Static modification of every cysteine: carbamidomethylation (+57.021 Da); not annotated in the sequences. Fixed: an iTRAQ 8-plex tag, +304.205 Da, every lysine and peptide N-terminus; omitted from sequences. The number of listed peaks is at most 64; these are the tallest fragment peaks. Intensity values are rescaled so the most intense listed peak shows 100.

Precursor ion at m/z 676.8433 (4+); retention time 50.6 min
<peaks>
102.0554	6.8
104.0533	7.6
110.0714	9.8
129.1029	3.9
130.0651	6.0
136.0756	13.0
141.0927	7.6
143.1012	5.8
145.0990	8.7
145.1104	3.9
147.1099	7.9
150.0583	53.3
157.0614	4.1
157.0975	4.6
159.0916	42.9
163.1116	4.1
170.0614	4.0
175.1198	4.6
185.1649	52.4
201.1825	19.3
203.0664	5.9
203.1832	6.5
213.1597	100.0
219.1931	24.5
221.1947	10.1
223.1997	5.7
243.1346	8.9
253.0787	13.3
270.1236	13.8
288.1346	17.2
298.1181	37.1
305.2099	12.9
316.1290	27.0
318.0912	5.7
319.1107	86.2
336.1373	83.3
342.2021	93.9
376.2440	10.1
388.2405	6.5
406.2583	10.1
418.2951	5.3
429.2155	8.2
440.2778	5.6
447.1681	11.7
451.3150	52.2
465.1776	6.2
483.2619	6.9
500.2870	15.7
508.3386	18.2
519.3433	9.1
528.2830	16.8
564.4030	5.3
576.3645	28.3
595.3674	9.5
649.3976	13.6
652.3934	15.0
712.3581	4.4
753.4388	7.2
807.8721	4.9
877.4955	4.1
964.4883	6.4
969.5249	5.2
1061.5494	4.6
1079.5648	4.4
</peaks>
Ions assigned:
y1 +K 451.3150
y2 +G 508.3386
y3 +S 595.3674
y4 +G 652.3934
y5 +T 753.4388
y7 +SE 969.5249
b1 +T 406.2583
b2 +I 519.3433
b3 +G 576.3645
b6 +VSD 877.4955
b8 +DS 1079.5648
b8-H2O 1061.5494
immonium E 102.0554
tag ion 305.2099
Match: TIGVSDDSFNTFFSETGSGK 0.99
Explained intensity: 17%
Observed mass: 2703.344 Da

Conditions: The sample comes from Penaeus vannamei. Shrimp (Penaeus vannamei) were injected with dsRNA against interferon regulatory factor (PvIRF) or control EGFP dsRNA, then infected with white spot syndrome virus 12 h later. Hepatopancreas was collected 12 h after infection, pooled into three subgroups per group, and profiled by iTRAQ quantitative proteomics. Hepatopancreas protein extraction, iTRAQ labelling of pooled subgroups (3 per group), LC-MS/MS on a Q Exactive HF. Recorded for this sample: material: hepatopancreas; treatment: white spot syndrome virus infection; time: 12 h post infection. Digestion protease: trypsin. Instrument = Q Exactive HF.